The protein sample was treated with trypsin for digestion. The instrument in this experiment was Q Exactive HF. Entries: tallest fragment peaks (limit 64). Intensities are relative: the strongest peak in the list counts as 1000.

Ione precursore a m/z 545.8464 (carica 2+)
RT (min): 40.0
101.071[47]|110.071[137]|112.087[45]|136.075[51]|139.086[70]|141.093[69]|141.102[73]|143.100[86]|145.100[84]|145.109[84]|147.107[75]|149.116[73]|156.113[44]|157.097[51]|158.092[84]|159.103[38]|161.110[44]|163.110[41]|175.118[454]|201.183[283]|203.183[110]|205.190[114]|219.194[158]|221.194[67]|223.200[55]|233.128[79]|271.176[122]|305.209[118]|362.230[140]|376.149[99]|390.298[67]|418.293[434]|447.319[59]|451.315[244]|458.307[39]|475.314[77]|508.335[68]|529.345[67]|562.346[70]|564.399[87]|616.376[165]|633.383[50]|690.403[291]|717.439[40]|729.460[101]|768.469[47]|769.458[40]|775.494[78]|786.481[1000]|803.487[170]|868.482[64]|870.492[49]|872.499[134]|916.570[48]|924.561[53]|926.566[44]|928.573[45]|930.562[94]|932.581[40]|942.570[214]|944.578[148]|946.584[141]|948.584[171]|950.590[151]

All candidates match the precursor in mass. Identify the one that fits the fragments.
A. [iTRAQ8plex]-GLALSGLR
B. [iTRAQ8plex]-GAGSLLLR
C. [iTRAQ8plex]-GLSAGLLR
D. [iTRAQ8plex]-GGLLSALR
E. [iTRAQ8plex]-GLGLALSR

C
Matched b and y fragment ions: 7 for A, 6 for B, 12 for C, 5 for D and 6 for E.

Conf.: 0.99
Assigned peaks: {"y1": 175.12, "y4": 458.31, "y5": 529.35, "y6": 616.38, "y7": 729.46, "b1": 362.23, "b2": 475.31, "b3": 562.35, "b4": 633.38, "b5": 690.40, "b6": 803.49, "b7": 916.57, "y1-NH3": 158.09, "y2-NH3": 271.18, "a2": 447.32, "a6": 775.49, "Imm-R-NH3": 112.09, "cleaved tag": 305.21}